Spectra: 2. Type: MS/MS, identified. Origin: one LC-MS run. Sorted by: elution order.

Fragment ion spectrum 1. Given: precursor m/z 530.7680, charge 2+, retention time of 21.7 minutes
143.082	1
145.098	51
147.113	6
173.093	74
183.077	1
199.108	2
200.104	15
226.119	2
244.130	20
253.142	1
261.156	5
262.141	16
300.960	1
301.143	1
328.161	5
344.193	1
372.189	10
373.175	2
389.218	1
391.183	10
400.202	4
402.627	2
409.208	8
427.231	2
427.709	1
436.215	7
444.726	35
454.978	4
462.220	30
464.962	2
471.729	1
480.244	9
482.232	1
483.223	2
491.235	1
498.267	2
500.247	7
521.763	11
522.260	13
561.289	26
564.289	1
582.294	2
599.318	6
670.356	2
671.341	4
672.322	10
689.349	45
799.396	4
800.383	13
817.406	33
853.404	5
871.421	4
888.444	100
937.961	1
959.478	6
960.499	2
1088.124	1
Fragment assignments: y1 = 147.113 | y2 = 262.141 | y3 = 391.183 | y4 = 462.220 | y5 = 561.289 | y6 = 689.349 | y7 = 817.406 | y7++ = 409.208 | y8 = 888.444 | y8++ = 444.726 | y9 = 959.478 | y9++ = 480.244 | b2 = 173.093 | b3 = 244.130 | b4 = 372.189 | b5 = 500.247 | b6 = 599.318 | b7 = 670.356 | b8 = 799.396 | y3-H2O = 373.175 | y6-H2O = 671.341 | y6-NH3 = 672.322 | y7-NH3 = 800.383 | y7-H2O++ = 400.202 | y8-NH3 = 871.421 | y8-NH3++ = 436.215 | y9-NH3++ = 471.729 | b3-H2O = 226.119 | b5-H2O = 482.232 | b5-NH3 = 483.223 | b6-NH3 = 582.294 | a2 = 145.098 | a4 = 344.193 | parent-H2O++ = 521.763 | parent-NH3++ = 522.260 | internal AA = 143.082 | internal AQ = 200.104 | internal AQQ = 328.161 | internal AQQV = 427.231
ID: TAAQQVAEDK
Posterior probability: 99%
Lower-ranked matches: none found
Mass error: +1.7 ppm
Intensity explained: 94%
Source protein: Protein Hikeshi (HIKESHI, Q53FT3)
Location: 13-22
Order not shown by the fragments: none

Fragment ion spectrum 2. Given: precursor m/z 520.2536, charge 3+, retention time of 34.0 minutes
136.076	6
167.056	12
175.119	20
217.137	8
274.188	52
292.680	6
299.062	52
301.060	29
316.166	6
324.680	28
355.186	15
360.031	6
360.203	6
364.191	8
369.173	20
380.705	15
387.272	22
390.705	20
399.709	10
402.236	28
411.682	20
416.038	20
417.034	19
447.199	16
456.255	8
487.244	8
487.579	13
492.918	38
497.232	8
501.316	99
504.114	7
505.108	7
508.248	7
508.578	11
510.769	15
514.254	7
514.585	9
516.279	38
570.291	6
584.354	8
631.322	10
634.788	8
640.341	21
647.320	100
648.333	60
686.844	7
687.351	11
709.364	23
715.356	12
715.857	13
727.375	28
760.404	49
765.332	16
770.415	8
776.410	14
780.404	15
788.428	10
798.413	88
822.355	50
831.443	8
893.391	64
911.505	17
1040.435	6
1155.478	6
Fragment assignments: y1 = 175.119 | y2 = 274.188 | y3 = 387.272 | y4 = 501.316 | y5++ = 324.680 | y7 = 776.410 | y9++ = 510.769 | y12++ = 686.844 | y13++ = 715.356 | y5-CH4SO = 584.354 | y5-NH3 = 631.322 | y5-CH4SO++ = 292.680 | y5-NH3++ = 316.166 | b7-H2O = 765.332 | b8-H2O = 822.355 | b8-H2O++ = 411.682 | b9-H2O = 893.391 | b9-H2O++ = 447.199 | b10-H2O = 1040.435 | parent-H2O+++ = 514.254 | parent-H2O+++ isotope = 514.585 | y12++ isotope = 687.351 | y13++ isotope = 715.857
ID: EGSQHPFGAM[+15.9949]NIVR
Posterior probability: 99%
Lower-ranked matches: none found
Mass error: +2.0 ppm
Intensity explained: 37%
Source protein: Protein Hikeshi (HIKESHI, Q53FT3)
Location: 91-104
Order not shown by the fragments: S3-H5, P6-F7, G8-A9

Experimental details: The sample was sourced from Homo sapiens. Frag. method: HCD.